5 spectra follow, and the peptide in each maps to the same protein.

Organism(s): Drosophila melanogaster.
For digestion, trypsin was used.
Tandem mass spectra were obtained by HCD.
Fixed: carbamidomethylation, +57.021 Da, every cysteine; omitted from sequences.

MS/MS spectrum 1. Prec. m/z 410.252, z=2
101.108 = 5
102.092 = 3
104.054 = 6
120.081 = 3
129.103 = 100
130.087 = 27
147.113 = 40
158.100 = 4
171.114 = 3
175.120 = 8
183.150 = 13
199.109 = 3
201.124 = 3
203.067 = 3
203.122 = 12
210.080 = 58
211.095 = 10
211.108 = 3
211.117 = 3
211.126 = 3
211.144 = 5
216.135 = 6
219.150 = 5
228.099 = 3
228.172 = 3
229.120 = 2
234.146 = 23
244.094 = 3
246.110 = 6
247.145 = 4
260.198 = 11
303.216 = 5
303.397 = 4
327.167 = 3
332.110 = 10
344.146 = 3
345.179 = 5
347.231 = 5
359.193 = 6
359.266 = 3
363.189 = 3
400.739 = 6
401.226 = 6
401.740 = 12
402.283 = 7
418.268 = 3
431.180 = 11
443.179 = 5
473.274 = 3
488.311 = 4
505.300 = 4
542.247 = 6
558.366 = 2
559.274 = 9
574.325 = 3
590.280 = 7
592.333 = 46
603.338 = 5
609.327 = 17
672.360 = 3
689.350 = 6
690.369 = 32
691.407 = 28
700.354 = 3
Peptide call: KVSSALSK - 99%
Labelled peaks:
* 101.108 = a1
* 129.103 = y1-18
* 130.087 = y1-17
* 147.113 = y1
* 201.124 = y4-17^2+
* 211.144 = b2-17
* 216.135 = y2-18
* 228.099 = int(SSA-18)
* 228.172 = b2
* 234.146 = y2
* 246.110 = int(SSA)
* 345.179 = int(VSSA)
* 347.231 = y3
* 359.193 = int(SSAL)
* 401.740 = prec-17^2+
* 418.268 = y4
* 473.274 = b5
* 505.300 = y5
* 574.325 = y6-18
* 592.333 = y6
* 691.407 = y7

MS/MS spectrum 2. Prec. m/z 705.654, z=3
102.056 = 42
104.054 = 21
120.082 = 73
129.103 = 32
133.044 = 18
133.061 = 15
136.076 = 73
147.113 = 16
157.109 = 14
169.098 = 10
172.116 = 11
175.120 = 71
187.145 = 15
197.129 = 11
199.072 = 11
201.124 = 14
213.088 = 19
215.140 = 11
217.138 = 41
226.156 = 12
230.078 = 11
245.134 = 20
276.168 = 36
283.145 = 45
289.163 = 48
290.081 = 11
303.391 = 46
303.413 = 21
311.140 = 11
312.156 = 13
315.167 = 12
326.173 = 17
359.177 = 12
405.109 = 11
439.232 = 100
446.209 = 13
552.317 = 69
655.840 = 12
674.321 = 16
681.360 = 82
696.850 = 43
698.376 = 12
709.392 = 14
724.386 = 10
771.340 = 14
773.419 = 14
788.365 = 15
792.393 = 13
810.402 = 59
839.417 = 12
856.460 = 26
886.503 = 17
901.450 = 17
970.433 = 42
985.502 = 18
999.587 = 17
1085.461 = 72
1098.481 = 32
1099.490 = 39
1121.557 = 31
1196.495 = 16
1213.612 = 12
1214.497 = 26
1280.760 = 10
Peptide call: MLNSLDNLEDCEEIYTR - 99%
Labelled peaks:
* 102.056 = imm E
* 104.054 = imm M
* 133.044 = imm C(cam)
* 136.076 = imm Y
* 157.109 = y1-18
* 175.120 = y1
* 201.124 = int(SL)
* 217.138 = a2
* 230.078 = int(DN)
* 245.134 = b2
* 276.168 = y2
* 290.081 = int(CE)
* 315.167 = int(LNS)
* 359.177 = b3
* 405.109 = int(EDC)
* 439.232 = y3
* 446.209 = b4
* 552.317 = y4
* 674.321 = b6
* 681.360 = y5
* 771.340 = b7-17
* 788.365 = b7
* 792.393 = y6-18
* 810.402 = y6
* 901.450 = b8
* 970.433 = y7
* 1085.461 = y8
* 1196.495 = y9-18
* 1214.497 = y9
Likely also present: VPDLEFGGIYTAK (2+), giving y1 147.113, b2 197.129, b3 312.156, y7 709.392, y8 856.460, y9 985.502, y11 1213.612

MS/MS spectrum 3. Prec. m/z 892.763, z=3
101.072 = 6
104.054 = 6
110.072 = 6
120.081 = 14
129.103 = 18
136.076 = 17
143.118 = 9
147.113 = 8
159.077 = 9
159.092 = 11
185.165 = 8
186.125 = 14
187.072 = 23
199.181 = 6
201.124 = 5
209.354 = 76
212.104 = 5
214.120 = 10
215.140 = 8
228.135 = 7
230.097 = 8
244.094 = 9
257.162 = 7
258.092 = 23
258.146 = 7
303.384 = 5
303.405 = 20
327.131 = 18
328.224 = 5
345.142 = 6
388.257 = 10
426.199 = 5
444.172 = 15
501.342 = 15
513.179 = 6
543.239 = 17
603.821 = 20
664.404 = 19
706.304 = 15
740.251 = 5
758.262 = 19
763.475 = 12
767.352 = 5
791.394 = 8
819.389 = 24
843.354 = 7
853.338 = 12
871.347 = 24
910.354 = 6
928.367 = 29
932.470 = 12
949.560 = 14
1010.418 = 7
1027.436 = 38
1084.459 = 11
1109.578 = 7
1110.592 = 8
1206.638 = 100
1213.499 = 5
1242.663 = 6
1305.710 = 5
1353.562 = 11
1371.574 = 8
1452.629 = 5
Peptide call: EMHDMNIGVGEGTVPCWVYLLQK - 99%
Labelled peaks:
* 101.072 = imm Q
* 104.054 = imm M
* 110.072 = imm H
* 129.103 = y1-18
* 136.076 = imm Y
* 147.113 = y1
* 159.077 = int(GT)
* 159.092 = imm W
* 187.072 = int(GE)
* 201.124 = int(TV)
* 214.120 = int(GVG)
* 228.135 = int(NI)
* 230.097 = int(PC-28)
* 244.094 = int(GEG)
* 257.162 = y2-18
* 258.092 = int(PC)
* 258.146 = y2-17
* 345.142 = int(GEGT)
* 388.257 = y3
* 444.172 = int(PCW)
* 501.342 = y4
* 513.179 = b4
* 543.239 = int(VPCW)
* 603.821 = y9^2+
* 664.404 = y5
* 706.304 = int(PCWVY)
* 740.251 = b6-18
* 758.262 = b6
* 763.475 = y6
* 819.389 = int(PCWVYL)
* 843.354 = a7
* 853.338 = b7-18
* 871.347 = b7
* 910.354 = b8-18
* 928.367 = b8
* 949.560 = y7
* 1010.418 = b9-17
* 1027.436 = b9
* 1084.459 = b10
* 1109.578 = y8
* 1206.638 = y9
* 1213.499 = b11
* 1305.710 = y10
* 1353.562 = b13-18
* 1371.574 = b13
* 1452.629 = b14-18

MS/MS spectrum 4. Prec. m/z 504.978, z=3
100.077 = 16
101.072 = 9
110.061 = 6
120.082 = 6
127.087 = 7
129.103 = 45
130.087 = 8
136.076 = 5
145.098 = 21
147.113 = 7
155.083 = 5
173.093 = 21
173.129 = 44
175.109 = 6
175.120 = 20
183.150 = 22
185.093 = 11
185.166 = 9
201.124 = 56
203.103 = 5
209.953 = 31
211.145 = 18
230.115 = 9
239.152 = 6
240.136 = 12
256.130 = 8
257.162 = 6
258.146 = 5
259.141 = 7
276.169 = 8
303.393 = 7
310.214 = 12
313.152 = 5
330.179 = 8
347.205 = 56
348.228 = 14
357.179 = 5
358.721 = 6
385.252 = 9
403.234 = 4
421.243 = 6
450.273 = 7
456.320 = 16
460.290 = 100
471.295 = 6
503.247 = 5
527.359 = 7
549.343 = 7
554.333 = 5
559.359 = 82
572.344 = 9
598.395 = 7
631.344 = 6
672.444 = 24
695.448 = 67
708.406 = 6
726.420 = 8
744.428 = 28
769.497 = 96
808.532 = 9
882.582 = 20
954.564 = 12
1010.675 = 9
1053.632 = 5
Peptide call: ATTTQKLPLVIATR - 99%
Labelled peaks:
* 101.072 = imm Q
* 145.098 = a2
* 155.083 = b2-18
* 173.093 = b2
* 175.109 = int(TT-28)
* 175.120 = y1
* 183.150 = int(LP-28)
* 185.093 = int(TT-18)
* 203.103 = int(TT)
* 211.145 = int(LP)
* 230.115 = int(TQ)
* 256.130 = b3-18
* 257.162 = int(QK)
* 259.141 = y2-17
* 276.169 = y2
* 310.214 = int(PLV)
* 330.179 = y3-17
* 347.205 = y3
* 357.179 = b4-18
* 385.252 = y7^2+
* 421.243 = b8^2+
* 460.290 = y4
* 471.295 = int(TQKL)
* 503.247 = b5
* 559.359 = y5
* 631.344 = b6
* 672.444 = y6
* 726.420 = b7-18
* 744.428 = b7
* 769.497 = y7
* 882.582 = y8
* 954.564 = b9
* 1010.675 = y9
* 1053.632 = b10

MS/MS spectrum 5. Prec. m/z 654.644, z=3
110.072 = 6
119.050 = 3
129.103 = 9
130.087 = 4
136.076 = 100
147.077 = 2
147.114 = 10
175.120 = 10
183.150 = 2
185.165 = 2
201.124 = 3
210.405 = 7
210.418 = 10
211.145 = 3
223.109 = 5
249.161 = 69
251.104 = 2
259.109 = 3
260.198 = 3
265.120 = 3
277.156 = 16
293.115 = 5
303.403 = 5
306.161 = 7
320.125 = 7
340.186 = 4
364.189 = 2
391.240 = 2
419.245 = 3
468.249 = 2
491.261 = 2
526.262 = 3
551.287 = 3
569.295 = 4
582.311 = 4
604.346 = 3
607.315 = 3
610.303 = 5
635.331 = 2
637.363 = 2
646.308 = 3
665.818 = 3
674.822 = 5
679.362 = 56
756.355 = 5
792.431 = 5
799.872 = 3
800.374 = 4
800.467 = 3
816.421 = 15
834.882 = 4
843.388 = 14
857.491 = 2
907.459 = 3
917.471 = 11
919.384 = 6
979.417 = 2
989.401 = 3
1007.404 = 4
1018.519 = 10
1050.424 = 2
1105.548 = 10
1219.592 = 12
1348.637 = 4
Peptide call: YLSSYENSTTHPYIMR - 99%
Labelled peaks:
* 110.072 = imm H
* 136.076 = imm Y
* 175.120 = y1
* 201.124 = int(LS)
* 223.109 = int(SY-28)
* 249.161 = a2
* 251.104 = int(SY)
* 265.120 = int(YE-28)
* 277.156 = b2
* 293.115 = int(YE)
* 306.161 = y2
* 340.186 = y5^2+
* 364.189 = b3
* 419.245 = y3
* 582.311 = y4
* 610.303 = y10^2+
* 665.818 = y11-18^2+
* 674.822 = y11^2+
* 679.362 = y5
* 756.355 = y12^2+
* 799.872 = y13^2+
* 800.374 = y13^2+ iso1
* 816.421 = y6
* 834.882 = y14-17^2+
* 843.388 = y14^2+
* 917.471 = y7
* 1018.519 = y8
* 1105.548 = y9
* 1219.592 = y10
* 1348.637 = y11

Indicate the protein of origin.
Troponin C-akin-1 protein (Tina-1, Q9W0Y1).

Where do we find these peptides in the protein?
KVSSALSK (6-13), ATTTQKLPLVIATR (44-57), MLNSLDNLEDCEEIYTR (84-100), EMHDMNIGVGEGTVPCWVYLLQK (101-123), YLSSYENSTTHPYIMR (133-148).

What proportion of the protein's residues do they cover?
78 of its 167 residues (47%).